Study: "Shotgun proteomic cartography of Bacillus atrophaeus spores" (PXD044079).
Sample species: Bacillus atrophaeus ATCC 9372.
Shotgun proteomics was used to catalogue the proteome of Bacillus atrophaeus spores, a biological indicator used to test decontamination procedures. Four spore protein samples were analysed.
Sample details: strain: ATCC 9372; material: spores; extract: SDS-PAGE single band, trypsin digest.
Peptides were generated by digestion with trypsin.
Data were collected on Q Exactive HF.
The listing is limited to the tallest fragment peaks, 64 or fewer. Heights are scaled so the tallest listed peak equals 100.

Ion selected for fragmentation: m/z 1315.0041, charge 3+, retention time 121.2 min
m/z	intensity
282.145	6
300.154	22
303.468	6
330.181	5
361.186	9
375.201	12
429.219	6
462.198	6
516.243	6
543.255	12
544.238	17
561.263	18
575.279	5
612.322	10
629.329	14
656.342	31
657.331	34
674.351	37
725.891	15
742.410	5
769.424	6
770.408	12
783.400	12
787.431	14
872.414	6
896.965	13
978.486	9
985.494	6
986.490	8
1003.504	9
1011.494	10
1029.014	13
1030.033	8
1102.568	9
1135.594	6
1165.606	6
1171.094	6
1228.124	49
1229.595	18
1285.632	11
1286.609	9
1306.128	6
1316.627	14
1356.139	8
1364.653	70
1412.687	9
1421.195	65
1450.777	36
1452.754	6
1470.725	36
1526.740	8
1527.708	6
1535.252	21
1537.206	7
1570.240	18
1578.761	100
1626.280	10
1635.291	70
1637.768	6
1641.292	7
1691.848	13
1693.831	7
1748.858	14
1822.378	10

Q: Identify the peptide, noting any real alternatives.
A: EAVFNIISEVITGDNANVTYGAVDNLSAGVTTYVNRR [firm, 99%]

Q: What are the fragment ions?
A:
- 612.32: y11^2
- 1450.78: y13
- 725.89: y13^2
- 783.40: y14^2
- 896.97: y17^2
- 978.49: y18^2
- 1029.01: y19^2
- 1135.59: y21^2
- 1171.09: y22^2
- 1228.12: y23^2
- 1285.63: y24^2
- 1364.65: y26^2
- 1421.20: y27^2
- 1470.73: y28^2
- 1535.25: y29^2
- 1578.76: y30^2
- 1635.29: y31^2
- 1691.85: y32^2
- 1748.86: y33^2
- 1822.38: y34^2
- 300.15: b3
- 561.26: b5
- 674.35: b6
- 787.43: b7
- 1003.50: b9
- 1102.57: b10
- 1356.14: y26-NH3^2
- 1412.69: y27-NH3^2
- 1526.74: y29-NH3^2
- 1570.24: y30-NH3^2
- 1626.28: y31-H2O^2
- 282.15: b3-H2O
- 429.22: b4-H2O
- 543.26: b5-H2O
- 544.24: b5-NH3
- 656.34: b6-H2O
- 657.33: b6-NH3
- 769.42: b7-H2O
- 770.41: b7-NH3
- 985.49: b9-H2O
- 986.49: b9-NH3
- 361.19: internal-VFN
- 375.20: internal-FNI

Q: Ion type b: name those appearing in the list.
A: b3, b5, b6, b7, b9 and b10.

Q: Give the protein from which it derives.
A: FeS assembly protein SufD (BATR1942_14265, A0ABM5M137), residues 213 to 249.

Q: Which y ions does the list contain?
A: y11, y13, y14, y17, y18, y19, y21, y22, y23, y24, y26, y27, y28, y29, y30, y31, y32, y33 and y34.

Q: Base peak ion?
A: m/z 1578.761 represents y30^2, namely the last 30 residues (SEVITGDNANVTYGAVDNLSAGVTTYVNRR), charge 2+.